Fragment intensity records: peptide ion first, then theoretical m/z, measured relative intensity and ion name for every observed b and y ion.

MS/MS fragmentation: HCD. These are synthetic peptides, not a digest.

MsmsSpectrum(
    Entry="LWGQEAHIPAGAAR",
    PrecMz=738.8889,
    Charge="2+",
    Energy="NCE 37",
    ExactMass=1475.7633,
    data=[
    (175.119,0.14,"y1+"),
    (300.171,0.11,"b2+"),
    (357.192,0.02,"b3+"),
    (374.215,0.06,"y4+"),
    (445.252,0.02,"y5+"),
    (542.305,1.00,"y6+"),
    (589.307,0.06,"y12++"),
    (655.389,0.24,"y7+"),
    (682.347,0.04,"y13++"),
    (792.448,0.26,"y8+"),
    (822.389,0.11,"b7+"),
    (863.485,0.22,"y9+"),
    (935.473,0.02,"b8+"),
    (992.527,0.17,"y10+"),
    (1103.563,0.02,"b10+"),
    (1160.585,0.02,"b11+"),
    (1177.607,0.28,"y12+")
]
)

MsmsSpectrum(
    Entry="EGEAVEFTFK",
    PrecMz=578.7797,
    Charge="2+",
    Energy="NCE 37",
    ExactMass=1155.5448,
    data=[
    (147.113,0.87,"y1+"),
    (187.071,0.36,"b2+"),
    (294.181,0.77,"y2+"),
    (316.114,0.16,"b3+"),
    (395.229,0.63,"y3+"),
    (542.297,0.57,"y4+"),
    (671.340,1.00,"y5+"),
    (770.408,0.41,"y6+"),
    (841.445,0.27,"y7+"),
    (1027.510,0.12,"y9+")
]
)

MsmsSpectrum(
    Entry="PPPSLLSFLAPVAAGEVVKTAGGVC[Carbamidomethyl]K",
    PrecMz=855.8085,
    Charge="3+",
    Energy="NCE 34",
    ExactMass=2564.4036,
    data=[
    (147.113,0.25,"y1+"),
    (195.113,0.16,"b2+"),
    (307.143,0.67,"y2+"),
    (379.198,0.11,"b4+"),
    (406.212,0.04,"y3+"),
    (410.721,0.08,"y8++"),
    (460.255,0.10,"y9++"),
    (463.233,0.12,"y4+"),
    (492.282,0.20,"b5+"),
    (509.789,0.08,"y10++"),
    (520.255,0.32,"y5+"),
    (574.311,0.05,"y11++"),
    (591.292,0.25,"y6+"),
    (602.821,0.18,"y12++"),
    (605.366,0.33,"b6+"),
    (638.340,0.17,"y13++"),
    (673.858,0.17,"y14++"),
    (692.340,0.55,"y7+"),
    (723.393,0.10,"y15++"),
    (771.919,0.50,"y16++"),
    (807.438,0.16,"y17++"),
    (820.435,0.53,"y8+"),
    (839.466,0.41,"b8+"),
    (919.503,0.52,"y9+"),
    (937.514,0.09,"y19++"),
    (952.550,0.40,"b9+"),
    (981.030,0.08,"y20++"),
    (1018.571,0.20,"y10+"),
    (1023.585,1.00,"b21++"),
    (1023.587,1.00,"b10+"),
    (1037.572,0.05,"y21++"),
    (1147.614,0.13,"y11+"),
    (1186.156,0.06,"y24++"),
    (1204.635,0.42,"y12+"),
    (1219.708,0.14,"b12+"),
    (1275.673,0.28,"y13+"),
    (1346.710,0.25,"y14+"),
    (1445.778,0.05,"y15+"),
    (1542.831,0.35,"y16+"),
    (1613.868,0.08,"y17+")
]
)

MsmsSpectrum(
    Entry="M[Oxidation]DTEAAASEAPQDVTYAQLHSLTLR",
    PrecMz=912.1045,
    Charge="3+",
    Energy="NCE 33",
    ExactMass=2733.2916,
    data=[
    (175.119,0.35,"y1+"),
    (263.070,0.83,"b2+"),
    (288.203,0.10,"y2+"),
    (363.716,0.07,"y6++"),
    (364.117,0.37,"b3+"),
    (389.251,0.20,"y3+"),
    (484.288,0.22,"y8++"),
    (493.160,0.22,"b4+"),
    (502.335,0.12,"y4+"),
    (519.806,0.06,"y9++"),
    (564.197,0.21,"b5+"),
    (589.367,0.49,"y5+"),
    (601.338,0.09,"y10++"),
    (635.234,0.17,"b6+"),
    (701.396,0.08,"y12++"),
    (706.271,0.08,"b7+"),
    (726.426,0.61,"y6+"),
    (758.910,0.09,"y13++"),
    (839.510,0.36,"y7+"),
    (871.465,1.00,"y15++"),
    (906.984,0.28,"y16++"),
    (967.568,0.31,"y8+"),
    (1015.021,0.11,"y18++"),
    (1038.605,0.52,"y9+"),
    (1050.540,0.13,"y19++"),
    (1086.058,0.09,"y20++"),
    (1121.577,0.06,"y21++"),
    (1201.669,0.41,"y10+"),
    (1302.716,0.76,"y11+"),
    (1401.785,0.22,"y12+"),
    (1516.812,0.24,"y13+"),
    (1644.870,0.09,"y14+"),
    (1741.923,0.33,"y15+")
]
)